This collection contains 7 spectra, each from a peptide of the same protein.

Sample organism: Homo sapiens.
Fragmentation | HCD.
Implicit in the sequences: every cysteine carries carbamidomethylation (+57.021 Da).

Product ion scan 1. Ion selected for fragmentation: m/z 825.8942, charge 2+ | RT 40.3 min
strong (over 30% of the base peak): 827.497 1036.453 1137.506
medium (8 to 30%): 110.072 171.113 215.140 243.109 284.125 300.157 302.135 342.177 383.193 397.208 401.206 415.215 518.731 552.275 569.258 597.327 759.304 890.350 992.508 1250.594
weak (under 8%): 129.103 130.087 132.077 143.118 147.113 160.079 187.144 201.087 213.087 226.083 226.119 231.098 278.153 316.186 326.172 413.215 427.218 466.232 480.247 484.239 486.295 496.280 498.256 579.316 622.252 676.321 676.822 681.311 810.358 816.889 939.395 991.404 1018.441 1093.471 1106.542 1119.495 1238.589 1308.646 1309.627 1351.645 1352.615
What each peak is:
147.113 y1
278.153 y2
415.215 y3
552.275 y4
681.311 y5
810.358 y6
939.395 y7
1036.453 y8
518.731 y8^2+
1137.506 y9
569.258 y9^2+
1250.594 y10
1351.645 y11
676.321 y11^2+
171.113 b2
300.157 b3
401.206 b4
129.103 y1-18
130.087 y1-17
1018.441 y8-18
1119.495 y9-18
383.193 b4-18
496.280 b5-18
597.327 b6-18
143.118 a2
816.889 prec-18^2+
187.144 TL-28 internal
201.087 AE internal
213.087 ET-18 internal
215.140 TL internal
231.098 ET internal
284.125 AET-18 internal
302.135 AET internal
316.186 TLT internal
622.252 PEEEH internal
759.304 PEEEHH internal
110.072 H immonium
676.822 y11^2+ isotope
Potential peptides: {"VAETLTPEEEHHMK": "confident"}

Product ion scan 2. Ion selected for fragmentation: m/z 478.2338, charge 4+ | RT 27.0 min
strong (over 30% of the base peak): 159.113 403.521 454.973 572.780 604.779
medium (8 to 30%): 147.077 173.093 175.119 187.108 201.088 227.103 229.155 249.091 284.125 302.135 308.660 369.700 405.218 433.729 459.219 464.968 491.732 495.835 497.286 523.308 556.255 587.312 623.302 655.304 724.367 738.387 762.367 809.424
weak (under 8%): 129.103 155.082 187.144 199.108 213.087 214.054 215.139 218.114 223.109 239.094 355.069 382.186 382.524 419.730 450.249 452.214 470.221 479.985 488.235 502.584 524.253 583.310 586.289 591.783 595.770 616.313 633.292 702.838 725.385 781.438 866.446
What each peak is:
175.119 y1
450.249 y3
587.312 y4
724.367 y5
491.732 y7^2+
556.255 y8^2+
604.779 y9^2+
403.521 y9^3+
655.304 y10^2+
762.367 y12^2+
187.108 b2
488.235 b5
523.308 y4-64
524.253 y8-64^2+
572.780 y9-64^2+
595.770 y9-18^2+
623.302 y10-64^2+
702.838 y11-18^2+
470.221 b5-18
583.310 b6-18
159.113 a2
284.125 AET-18 internal
302.135 AET internal
Potential peptides: {"SVAETLTPEEEHHM[Oxidation]KR": "confident"}

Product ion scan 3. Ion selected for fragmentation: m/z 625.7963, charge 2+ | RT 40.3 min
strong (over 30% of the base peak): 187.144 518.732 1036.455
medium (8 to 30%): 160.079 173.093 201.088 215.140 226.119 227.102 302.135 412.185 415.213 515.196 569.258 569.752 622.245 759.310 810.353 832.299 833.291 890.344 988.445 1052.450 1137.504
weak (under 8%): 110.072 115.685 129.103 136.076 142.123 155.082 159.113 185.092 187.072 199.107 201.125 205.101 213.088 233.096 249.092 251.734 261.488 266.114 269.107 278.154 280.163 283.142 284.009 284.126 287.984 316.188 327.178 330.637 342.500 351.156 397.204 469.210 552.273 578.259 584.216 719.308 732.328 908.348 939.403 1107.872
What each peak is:
278.154 y2
415.213 y3
552.273 y4
810.353 y6
939.403 y7
1036.455 y8
518.732 y8^2+
1137.504 y9
569.258 y9^2+
215.140 b2
129.103 y1-18
397.204 y3-18
187.144 a2
199.107 TP internal
227.102 PE internal
269.107 HM internal
622.245 PEEEH internal
759.310 PEEEHH internal
110.072 H immonium
Potential peptides: {"LTPEEEHHMK": "confident"}

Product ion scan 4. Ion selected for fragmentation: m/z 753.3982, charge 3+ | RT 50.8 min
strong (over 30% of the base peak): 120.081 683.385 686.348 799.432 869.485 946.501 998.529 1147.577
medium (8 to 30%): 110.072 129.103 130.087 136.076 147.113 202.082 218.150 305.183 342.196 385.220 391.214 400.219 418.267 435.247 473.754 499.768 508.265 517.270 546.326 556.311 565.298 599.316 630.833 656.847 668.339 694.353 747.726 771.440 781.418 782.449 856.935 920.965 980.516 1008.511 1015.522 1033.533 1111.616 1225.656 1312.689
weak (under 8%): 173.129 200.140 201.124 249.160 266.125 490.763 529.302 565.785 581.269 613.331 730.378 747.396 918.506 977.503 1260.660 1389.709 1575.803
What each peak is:
147.113 y1
218.150 y2
305.183 y3
418.267 y4
546.326 y5
683.385 y6
342.196 y6^2+
782.449 y7
869.485 y8
435.247 y8^2+
998.529 y9
499.768 y9^2+
1111.616 y10
556.311 y10^2+
1225.656 y11
613.331 y11^2+
1312.689 y12
656.847 y12^2+
730.378 y13^2+
385.220 b3
599.316 b5
686.348 b6
799.432 b7
400.219 b7^2+
946.501 b8
473.754 b8^2+
1033.533 b9
517.270 b9^2+
1147.577 b10
1260.660 b11
630.833 b11^2+
1389.709 b12
1575.803 b14
856.935 b15^2+
920.965 b16^2+
977.503 b17^2+
129.103 y1-18
130.087 y1-17
200.140 y2-18
201.124 y2-17
529.302 y5-17
980.516 y9-18
490.763 y9-18^2+
668.339 b6-18
781.418 b7-18
391.214 b7-18^2+
1015.522 b9-18
508.265 b9-18^2+
771.440 a7
918.506 a8
747.396 prec-18^3+
747.726 prec-17^3+
202.082 SN internal
266.125 HQ internal
110.072 H immonium
120.081 F immonium
Potential peptides: {"RLDVDSLFSNIESVHQISAK": "confident"}

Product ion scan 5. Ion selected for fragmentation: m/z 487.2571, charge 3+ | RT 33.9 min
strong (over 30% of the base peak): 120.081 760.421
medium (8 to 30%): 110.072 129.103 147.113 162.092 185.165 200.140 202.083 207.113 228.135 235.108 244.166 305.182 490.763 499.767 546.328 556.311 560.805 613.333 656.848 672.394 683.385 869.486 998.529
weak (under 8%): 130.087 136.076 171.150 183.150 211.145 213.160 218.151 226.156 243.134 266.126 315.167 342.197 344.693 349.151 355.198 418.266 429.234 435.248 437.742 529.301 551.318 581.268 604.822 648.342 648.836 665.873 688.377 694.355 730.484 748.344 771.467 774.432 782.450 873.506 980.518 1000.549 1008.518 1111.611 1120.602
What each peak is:
147.113 y1
218.151 y2
305.182 y3
418.266 y4
546.328 y5
683.385 y6
342.197 y6^2+
782.450 y7
869.486 y8
435.248 y8^2+
998.529 y9
499.767 y9^2+
1111.611 y10
556.311 y10^2+
613.333 y11^2+
656.848 y12^2+
235.108 b2
349.151 b3
129.103 y1-18
130.087 y1-17
200.140 y2-18
529.301 y5-17
980.518 y9-18
490.763 y9-18^2+
604.822 y11-17^2+
207.113 a2
202.083 SN internal
228.135 NI internal
243.134 IE internal
266.126 HQ internal
315.167 SNI internal
429.234 IESV internal
110.072 H immonium
120.081 F immonium
Potential peptides: {"FSNIESVHQISAK": "confident"}

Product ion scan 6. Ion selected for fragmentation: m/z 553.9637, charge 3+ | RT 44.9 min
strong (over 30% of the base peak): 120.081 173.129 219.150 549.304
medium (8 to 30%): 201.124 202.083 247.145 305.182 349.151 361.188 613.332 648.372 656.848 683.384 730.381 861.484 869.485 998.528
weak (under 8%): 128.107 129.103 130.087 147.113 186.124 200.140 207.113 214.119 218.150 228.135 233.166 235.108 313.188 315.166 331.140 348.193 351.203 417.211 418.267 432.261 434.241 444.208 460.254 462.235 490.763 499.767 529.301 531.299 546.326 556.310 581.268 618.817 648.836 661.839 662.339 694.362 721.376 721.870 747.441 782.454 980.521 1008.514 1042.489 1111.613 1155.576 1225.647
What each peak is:
147.113 y1
218.150 y2
305.182 y3
418.267 y4
546.326 y5
683.384 y6
782.454 y7
869.485 y8
998.528 y9
499.767 y9^2+
1111.613 y10
556.310 y10^2+
1225.647 y11
613.332 y11^2+
656.848 y12^2+
730.381 y13^2+
201.124 b2
348.193 b3
721.870 b13^2+
129.103 y1-18
130.087 y1-17
200.140 y2-18
529.301 y5-17
980.521 y9-18
490.763 y9-18^2+
721.376 y13-18^2+
417.211 b4-18
173.129 a2
202.083 SN internal
207.113 FS-28 internal
228.135 NI internal
235.108 FS internal
315.166 SNI internal
331.140 FSN-18 internal
349.151 FSN internal
444.208 SNIE internal
462.235 LFSN internal
120.081 F immonium
Potential peptides: {"SLFSNIESVHQISAK": "confident"}

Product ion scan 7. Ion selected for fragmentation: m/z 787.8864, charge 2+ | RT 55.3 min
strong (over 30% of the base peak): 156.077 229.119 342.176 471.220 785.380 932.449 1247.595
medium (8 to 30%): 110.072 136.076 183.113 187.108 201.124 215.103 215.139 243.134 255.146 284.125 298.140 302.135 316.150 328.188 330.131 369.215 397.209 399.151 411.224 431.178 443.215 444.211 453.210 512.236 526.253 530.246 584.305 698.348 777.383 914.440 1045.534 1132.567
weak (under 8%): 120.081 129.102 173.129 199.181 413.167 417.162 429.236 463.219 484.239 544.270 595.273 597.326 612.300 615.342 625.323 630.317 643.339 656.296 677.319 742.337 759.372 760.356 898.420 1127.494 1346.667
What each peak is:
156.077 y1
255.146 y2
342.176 y3
471.220 y4
584.305 y5
698.348 y6
785.380 y7
932.449 y8
1045.534 y9
1132.567 y10
1247.595 y11
1346.667 y12
229.119 b2
328.188 b3
443.215 b4
530.246 b5
453.210 y4-18
914.440 y8-18
512.236 b5-18
625.323 b6-18
201.124 a2
187.108 SV internal
215.103 DV internal
215.139 IE-28 internal
243.134 IE internal
284.125 VDS-18 internal
298.140 DSL-18 internal
302.135 VDS internal
316.150 DSL internal
330.131 DVD internal
417.162 DVDS internal
429.236 IESV internal
444.211 SNIE internal
463.219 DSLF internal
110.072 H immonium
120.081 F immonium
Potential peptides: {"LDVDSLFSNIESVH": "confident"}

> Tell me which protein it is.
Rho guanine nucleotide exchange factor 38 (ARHGEF38, Q9NXL2).

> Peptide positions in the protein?
SVAETLTPEEEHHMKR (75-90), VAETLTPEEEHHMK (76-89), LTPEEEHHMK (80-89), RLDVDSLFSNIESVHQISAK (131-150), LDVDSLFSNIESVH (132-145), SLFSNIESVHQISAK (136-150), FSNIESVHQISAK (138-150).

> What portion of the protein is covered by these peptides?
5% of the protein: 36 of 777 residues.